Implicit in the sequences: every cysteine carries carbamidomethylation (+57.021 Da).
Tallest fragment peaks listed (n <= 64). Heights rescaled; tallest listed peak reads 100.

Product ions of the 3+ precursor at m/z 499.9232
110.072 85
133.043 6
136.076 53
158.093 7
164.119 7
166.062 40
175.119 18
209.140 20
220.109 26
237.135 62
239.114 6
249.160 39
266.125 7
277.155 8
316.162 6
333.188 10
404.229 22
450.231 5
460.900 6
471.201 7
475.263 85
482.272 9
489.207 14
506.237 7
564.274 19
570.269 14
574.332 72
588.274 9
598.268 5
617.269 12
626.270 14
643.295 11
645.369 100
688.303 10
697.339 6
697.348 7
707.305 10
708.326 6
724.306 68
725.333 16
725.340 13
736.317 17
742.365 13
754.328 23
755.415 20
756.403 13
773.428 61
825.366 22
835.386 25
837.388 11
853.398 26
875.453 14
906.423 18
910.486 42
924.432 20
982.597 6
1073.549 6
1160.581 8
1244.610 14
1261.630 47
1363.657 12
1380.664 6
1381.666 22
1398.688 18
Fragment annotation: {"175.119": "y1", "333.188": "y3", "404.229": "y4", "475.263": "y5", "574.332": "y6", "645.369": "y7", "773.428": "y8", "910.486": "y9", "1073.549": "y10", "1160.581": "y11", "1261.630": "y12", "1398.688": "y13", "237.135": "b2", "588.274": "b5", "725.340": "b6", "853.398": "b7", "924.432": "b8", "158.093": "y1-17", "316.162": "y3-17", "755.415": "y8-18", "756.403": "y8-17", "1244.610": "y12-17", "1381.666": "y13-17", "570.269": "b5-18", "835.386": "b7-18", "906.423": "b8-18", "209.140": "a2", "697.339": "a6", "239.114": "HT internal", "266.125": "HQ internal", "489.207": "HTSY internal", "110.072": "Imm-H", "136.076": "Imm-Y"}
ID: VHTSYHQAVAATGR (99%)
Modified residues: none | Calculated mass: 1496.7484 Da | Precursor mass error: -0.4 ppm | Cleavages seen: 12 of 13 | Order not fixed by the main ion series: T12-G13

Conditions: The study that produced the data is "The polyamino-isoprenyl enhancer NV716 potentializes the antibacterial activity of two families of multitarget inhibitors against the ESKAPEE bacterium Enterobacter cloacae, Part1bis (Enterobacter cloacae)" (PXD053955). Species sampled: Enterobacter cloacae. The sample: strain: ATCC 23355; material: cell lysate; extract: streptavidin enrichment of click-labelled proteins. The peptides come from proteins digested with trypsin. The instrument was Q Exactive Plus. Fragment m/z values are singly charged equivalents where a charge could be assigned, and as recorded otherwise.